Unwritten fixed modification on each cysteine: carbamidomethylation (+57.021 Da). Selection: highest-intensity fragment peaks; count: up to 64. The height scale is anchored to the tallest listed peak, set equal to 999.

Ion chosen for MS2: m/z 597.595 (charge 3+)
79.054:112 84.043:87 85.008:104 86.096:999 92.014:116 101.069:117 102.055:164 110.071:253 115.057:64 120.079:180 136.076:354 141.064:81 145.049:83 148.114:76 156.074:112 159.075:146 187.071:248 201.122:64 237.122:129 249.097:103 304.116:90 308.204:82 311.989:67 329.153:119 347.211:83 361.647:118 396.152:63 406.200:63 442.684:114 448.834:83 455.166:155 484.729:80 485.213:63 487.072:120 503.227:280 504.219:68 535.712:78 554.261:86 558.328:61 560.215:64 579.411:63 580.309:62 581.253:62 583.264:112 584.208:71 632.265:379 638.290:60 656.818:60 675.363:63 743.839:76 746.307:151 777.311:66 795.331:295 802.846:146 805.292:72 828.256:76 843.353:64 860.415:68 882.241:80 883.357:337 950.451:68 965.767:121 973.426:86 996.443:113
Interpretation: DAIEHAMDLYEEHFA
Match probability: 99%
Modifications: none
Chemical formula: C79H111N19O27S
Calculated monoisotopic mass: 1789.7618 Da
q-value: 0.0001
Species: Haloferax mediterranei
Residues the ladder does not order: D1-A2, E4-D8, E12-H13, F14-A15
Annotated peaks:
84.043 → Imm-E-18
86.096 → Imm-L/I
102.055 → Imm-E
110.071 → Imm-H
120.079 → Imm-F
136.076 → Imm-Y
159.075 → a2
187.071 → b2
237.122 → y2
396.152 → internal EEH
455.166 → internal HAMD
485.213 → y4-18
503.227 → y4
632.265 → y5
746.307 → y12(2+)
777.311 → y6-18
795.331 → y6
802.846 → y13(2+)
883.357 → b8
996.443 → b9

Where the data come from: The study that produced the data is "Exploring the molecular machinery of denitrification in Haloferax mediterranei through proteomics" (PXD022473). The sample originates from Haloferax mediterranei ATCC 33500. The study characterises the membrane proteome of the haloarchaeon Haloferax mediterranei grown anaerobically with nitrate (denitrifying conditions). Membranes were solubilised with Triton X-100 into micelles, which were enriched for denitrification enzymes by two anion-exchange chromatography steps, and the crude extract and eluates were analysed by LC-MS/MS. Enzyme: trypsin. Spectra were acquired by CID fragmentation.